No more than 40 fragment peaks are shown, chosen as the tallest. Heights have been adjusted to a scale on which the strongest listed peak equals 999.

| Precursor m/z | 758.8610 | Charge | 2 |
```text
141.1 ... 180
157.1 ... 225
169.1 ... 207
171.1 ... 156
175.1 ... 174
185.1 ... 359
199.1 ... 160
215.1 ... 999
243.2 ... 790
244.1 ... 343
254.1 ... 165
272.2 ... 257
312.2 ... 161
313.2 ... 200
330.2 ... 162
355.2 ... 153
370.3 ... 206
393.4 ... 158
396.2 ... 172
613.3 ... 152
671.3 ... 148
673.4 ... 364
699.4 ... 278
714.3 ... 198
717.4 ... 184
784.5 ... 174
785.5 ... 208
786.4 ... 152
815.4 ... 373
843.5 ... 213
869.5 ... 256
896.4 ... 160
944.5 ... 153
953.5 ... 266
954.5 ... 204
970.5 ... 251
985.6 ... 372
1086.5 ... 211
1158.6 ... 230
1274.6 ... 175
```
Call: IESTTGITTTTS(+79.97)PK
Confidence in the match: probable
Modified residues: phosphorylation on S12; Monoisotopic mass: 1515.7069 Da; Error: +0.3 ppm; Protein: RB1-inducible coiled-coil protein 1 (Rb1cc1, Q9ESK9); Taxon: Mus musculus; Neutral mass: 1515.707 Da; Stretches of unproven order: I1-E2, G6-I7, T10-K14
Fragment matches:
215.1 → a2
243.2 → b2
312.2 → b3-H2O
313.2 → y3-H3PO4 or b3-NH3
330.2 → b3
613.3 → y5
714.3 → y6
717.4 → y7-H3PO4
785.5 → b8-H2O
815.4 → y7
985.6 → y9
1086.5 → y10
1274.6 → y12

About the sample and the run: The sample derives from Mus musculus. Acquisition was done on Orbitrap Fusion Lumos. The fragment scans are low resolution (about ±0.5 m/z).